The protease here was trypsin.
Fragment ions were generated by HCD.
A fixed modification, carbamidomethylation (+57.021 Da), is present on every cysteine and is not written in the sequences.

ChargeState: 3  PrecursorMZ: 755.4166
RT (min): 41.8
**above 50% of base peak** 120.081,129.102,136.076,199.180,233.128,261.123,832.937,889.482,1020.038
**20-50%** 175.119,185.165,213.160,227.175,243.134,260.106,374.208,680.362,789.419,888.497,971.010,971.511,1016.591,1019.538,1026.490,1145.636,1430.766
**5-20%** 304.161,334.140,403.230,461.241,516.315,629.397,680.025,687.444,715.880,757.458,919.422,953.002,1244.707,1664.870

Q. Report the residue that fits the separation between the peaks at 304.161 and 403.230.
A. The gap equals 99.069 and corresponds to valine (V), which has a residue mass of 99.068.

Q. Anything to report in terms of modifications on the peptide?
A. No.

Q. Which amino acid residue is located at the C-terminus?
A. R, arginine.

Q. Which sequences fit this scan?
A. {"IIPYLSFGEVEKMQILVER": 0.99}

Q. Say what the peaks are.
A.
| m/z | ion |
|---|---|
| 199.18 | a2 |
| 233.13 | int(PY-CO) |
| 261.12 | int(PY) |
| 120.08 | immonium F |
| 1020.04 | y17^2 M+1 |
| 889.48 | y15^2 |
| 136.08 | immonium Y |
| 832.94 | y14^2 |
| 1019.54 | y17^2 |
| 185.17 | int(LV-CO) |
| 971.51 | y16^2 M+1 |
| 175.12 | y1 |
| 213.16 | int(LV) |
| 888.50 | y7 |
| 1145.64 | y9 |
| 227.18 | b2 |
| 971.01 | y16^2 |
| 789.42 | y13^2 |
| 1430.77 | y12 |
| 1016.59 | y8 |
| 374.21 | int(IPY) |
| 260.11 | int(MQ) |
| 680.36 | b12-NH3^2 |
| 757.46 | y6 |
| 1244.71 | y10 |
| 516.32 | y4 |
| 715.88 | y12^2 |
| 629.40 | y5 |
| 680.03 | y17^3 |
| 403.23 | y3 |
| 1664.87 | y14 |
| 461.24 | int(PYLS) |
| 304.16 | y2 |
| 334.14 | int(FGE) |